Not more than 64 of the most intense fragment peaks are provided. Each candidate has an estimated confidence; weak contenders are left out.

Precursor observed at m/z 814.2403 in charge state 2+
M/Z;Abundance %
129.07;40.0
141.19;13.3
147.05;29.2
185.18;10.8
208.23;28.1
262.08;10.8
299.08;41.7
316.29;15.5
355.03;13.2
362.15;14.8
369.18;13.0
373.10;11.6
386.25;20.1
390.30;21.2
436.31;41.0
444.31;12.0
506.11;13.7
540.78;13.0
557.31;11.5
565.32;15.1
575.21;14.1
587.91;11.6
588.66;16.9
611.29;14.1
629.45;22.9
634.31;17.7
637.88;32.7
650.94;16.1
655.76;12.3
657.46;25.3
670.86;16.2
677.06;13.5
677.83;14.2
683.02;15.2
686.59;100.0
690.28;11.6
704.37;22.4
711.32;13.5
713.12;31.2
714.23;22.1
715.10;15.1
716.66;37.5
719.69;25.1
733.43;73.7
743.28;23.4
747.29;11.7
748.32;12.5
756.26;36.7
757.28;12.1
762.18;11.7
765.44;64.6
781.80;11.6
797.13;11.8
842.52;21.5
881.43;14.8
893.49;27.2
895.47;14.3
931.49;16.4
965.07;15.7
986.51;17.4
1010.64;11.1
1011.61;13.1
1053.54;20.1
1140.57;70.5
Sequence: S[+79.9663]C[+57.0215]C[+57.0215]SC[+57.0215]C[+57.0215]PAEC[+57.0215]EK [high]
Modified residues: phosphorylation on S1, carbamidomethylation on C2, carbamidomethylation on C3, carbamidomethylation on C5, carbamidomethylation on C6 and carbamidomethylation on C10
Monoisotopic mass: 1626.4642 Da
Precursor mass error: +1.1 ppm
Protein: Metallothionein-3 (MT3, P25713)
Protein positions: 33-44
Observed mass: 1626.466 Da
Annotation: 436.31 y3; 565.32 y4; 733.43 y6; 893.49 y7; 1053.54 y8; 1140.57 y9; 650.94 y10^2+; 575.21 b4; 390.30 b3-98; 765.44 prec-98^2+

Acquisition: Sample origin: Homo sapiens. The sample: material: fresh frozen brain tissue; clinical group: glioblastoma multiforme. Recorded on Orbitrap Fusion Lumos. Low-resolution MS/MS; allow 0.5 m/z on fragment masses.